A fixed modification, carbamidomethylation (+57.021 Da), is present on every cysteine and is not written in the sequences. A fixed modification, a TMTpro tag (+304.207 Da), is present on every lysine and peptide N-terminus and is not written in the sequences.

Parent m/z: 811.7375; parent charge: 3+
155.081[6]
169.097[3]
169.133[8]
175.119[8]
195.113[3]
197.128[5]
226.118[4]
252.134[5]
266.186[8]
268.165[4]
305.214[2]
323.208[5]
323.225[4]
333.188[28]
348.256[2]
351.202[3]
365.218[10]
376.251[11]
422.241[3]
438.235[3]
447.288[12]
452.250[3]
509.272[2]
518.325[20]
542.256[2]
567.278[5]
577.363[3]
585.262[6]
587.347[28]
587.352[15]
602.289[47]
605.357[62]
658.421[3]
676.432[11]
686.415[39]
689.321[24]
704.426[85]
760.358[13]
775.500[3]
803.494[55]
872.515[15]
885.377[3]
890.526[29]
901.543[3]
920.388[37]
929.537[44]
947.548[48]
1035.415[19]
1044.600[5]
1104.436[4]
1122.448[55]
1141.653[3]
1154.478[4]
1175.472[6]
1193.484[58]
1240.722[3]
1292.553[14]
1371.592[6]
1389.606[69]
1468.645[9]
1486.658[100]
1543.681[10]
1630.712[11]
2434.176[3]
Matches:
- AAASVVSGPPVASDCASPGDSAR	0.99
Chemical formula: C94[13C]7H166N28[15N]2O37S
Cleavages seen: 19 of 22
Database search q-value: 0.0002
Protein: Caskin-1 (Caskin1, Q8VHK2)
Protein positions: 1346-1368
Peak annotations:
155.081[6] [GP internal]
169.097[3] [?]
169.133[8] [PV-CO internal]
175.119[8] [y1]
195.113[3] [PP internal]
197.128[5] [PV internal]
226.118[4] [?]
252.134[5] [GPP internal]
266.186[8] [?]
268.165[4] [PVA internal]
305.214[2] [intact tag]
323.208[5] [?]
323.225[4] [?]
333.188[28] [y3]
348.256[2] [a1]
351.202[3] [GPPV internal]
365.218[10] [PPVA internal]
376.251[11] [b1]
422.241[3] [?]
438.235[3] [?]
447.288[12] [b2]
452.250[3] [PPVAS internal]
509.272[2] [?]
518.325[20] [b3]
542.256[2] [?]
567.278[5] [PPVASD internal]
577.363[3] [a4]
585.262[6] [y6-NH3]
587.347[28] [b4-H2O]
587.352[15] [?]
602.289[47] [y6]
605.357[62] [b4]
658.421[3] [?]
676.432[11] [a5]
686.415[39] [b5-H2O]
689.321[24] [y7]
704.426[85] [b5]
760.358[13] [y8]
775.500[3] [a6]
803.494[55] [b6]
872.515[15] [b7-H2O]
885.377[3] [?]
890.526[29] [b7]
901.543[3] [?]
920.388[37] [y9]
929.537[44] [b8-H2O]
947.548[48] [b8]
1035.415[19] [y10]
1044.600[5] [b9]
1104.436[4] [y11-H2O]
1122.448[55] [y11]
1141.653[3] [b10]
1154.478[4] [?]
1175.472[6] [y12-H2O]
1193.484[58] [y12]
1240.722[3] [b11]
1292.553[14] [y13]
1371.592[6] [y14-H2O]
1389.606[69] [y14]
1468.645[9] [y15-H2O]
1486.658[100] [y15]
1543.681[10] [y16]
1630.712[11] [y17]
2434.176[3] [?]

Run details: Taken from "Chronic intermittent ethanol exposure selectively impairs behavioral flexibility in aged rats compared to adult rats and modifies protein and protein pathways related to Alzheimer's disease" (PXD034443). Sample: Rattus norvegicus. Experimental condition: material: hippocampus; time: aged (70 weeks old at start); tmt mix: ethanol gavage and water gavage rats; fraction: 20. The proteins were cleaved with trypsin. Analysis was carried out on Q Exactive HF.